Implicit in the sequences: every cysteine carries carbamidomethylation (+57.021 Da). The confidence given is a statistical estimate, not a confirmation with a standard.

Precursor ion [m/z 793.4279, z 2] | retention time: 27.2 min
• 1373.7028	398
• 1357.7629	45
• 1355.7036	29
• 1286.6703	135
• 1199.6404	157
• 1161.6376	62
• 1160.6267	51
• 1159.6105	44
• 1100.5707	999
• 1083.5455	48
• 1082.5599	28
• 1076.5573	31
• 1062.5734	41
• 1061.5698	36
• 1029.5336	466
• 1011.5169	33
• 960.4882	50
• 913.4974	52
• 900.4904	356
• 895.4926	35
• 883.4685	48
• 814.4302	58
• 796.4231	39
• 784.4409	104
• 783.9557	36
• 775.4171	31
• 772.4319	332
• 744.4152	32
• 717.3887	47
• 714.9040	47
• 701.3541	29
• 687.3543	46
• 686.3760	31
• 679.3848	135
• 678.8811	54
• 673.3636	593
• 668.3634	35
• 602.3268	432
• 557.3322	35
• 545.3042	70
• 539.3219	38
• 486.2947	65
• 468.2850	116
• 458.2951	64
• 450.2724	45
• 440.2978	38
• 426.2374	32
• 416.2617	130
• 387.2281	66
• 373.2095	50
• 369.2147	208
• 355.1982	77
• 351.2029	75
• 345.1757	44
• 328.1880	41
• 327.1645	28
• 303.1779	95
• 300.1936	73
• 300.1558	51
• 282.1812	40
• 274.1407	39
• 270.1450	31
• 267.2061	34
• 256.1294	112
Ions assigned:
- 1100.5707: y10
- 673.3636: y6
- 1029.5336: y9
- 602.3268: y5
- 1373.7028: y13
- 900.4904: y8
- 772.4319: y7
- 369.2147: b4-H2O
- 1199.6404: y11
- 1286.6703: y12
- 416.2617: y3
- 468.2850: b5-H2O
- 256.1294: int. SSV-H2O
- 303.1779: y2
- 300.1936: b3
- 545.3042: y4
- 387.2281: b4
- 486.2947: b5
- 458.2951: a5
- 814.4302: b8
- 913.4974: b9
- 300.1558: int. VAE
- 1083.5455: y10-NH3
- 883.4685: y8-NH3
- 687.3543: y13²⁺
- 345.1757: int. SSVA
- 282.1812: b3-H2O
- 796.4231: b8-H2O
- 274.1407: int. SSV
- 539.3219: b6-H2O
- 895.4926: b9-H2O
- 557.3322: b6
- 668.3634: b7-H2O
- 1011.5169: y9-H2O
- 686.3760: b7
- 1355.7036: y13-H2O
- 1082.5599: y10-H2O
Match: VLSSVAEQVAGEIQR
Posterior probability: 99%
Not ruled out: none
Mods: none
Calculated monoisotopic mass: 1584.8471 Da
Matched intensity: 81%
Cleavages seen: 12 of 14
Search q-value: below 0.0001

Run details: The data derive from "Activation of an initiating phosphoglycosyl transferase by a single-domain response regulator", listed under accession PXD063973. Biological source: Myxococcus xanthus DK 1622. Experimental condition: strain: DK1622 background; material: cells. enzyme=trypsin. The measurements used Orbitrap Exploris 480 as the mass spectrometer and HCD for fragmentation.